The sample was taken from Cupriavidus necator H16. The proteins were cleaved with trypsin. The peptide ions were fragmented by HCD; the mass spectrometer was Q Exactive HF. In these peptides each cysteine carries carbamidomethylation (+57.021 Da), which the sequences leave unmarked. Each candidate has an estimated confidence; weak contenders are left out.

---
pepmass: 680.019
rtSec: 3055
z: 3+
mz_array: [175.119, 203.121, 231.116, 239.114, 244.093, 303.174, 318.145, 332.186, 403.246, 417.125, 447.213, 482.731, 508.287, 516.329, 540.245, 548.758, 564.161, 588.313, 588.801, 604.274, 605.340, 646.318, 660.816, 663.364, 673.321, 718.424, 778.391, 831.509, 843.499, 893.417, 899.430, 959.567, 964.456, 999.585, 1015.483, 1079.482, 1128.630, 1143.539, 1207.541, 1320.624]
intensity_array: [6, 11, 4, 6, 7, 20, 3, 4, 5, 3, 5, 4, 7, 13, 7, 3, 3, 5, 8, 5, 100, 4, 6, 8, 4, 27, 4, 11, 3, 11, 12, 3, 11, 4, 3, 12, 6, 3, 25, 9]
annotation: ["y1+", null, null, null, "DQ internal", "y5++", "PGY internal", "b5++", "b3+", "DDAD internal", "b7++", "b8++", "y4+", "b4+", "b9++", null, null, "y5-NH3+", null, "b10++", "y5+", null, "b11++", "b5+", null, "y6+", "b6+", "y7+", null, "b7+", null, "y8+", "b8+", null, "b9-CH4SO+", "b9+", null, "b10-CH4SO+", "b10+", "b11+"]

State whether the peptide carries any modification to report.
Yes, this peptide has oxidation on M5.

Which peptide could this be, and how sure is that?
RVFIM(+15.99)DDADQLLPGYLR, 0.99

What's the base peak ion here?
For m/z 605.340, the assignment is y5+: the last 5 residues (PGYLR), charge 1+.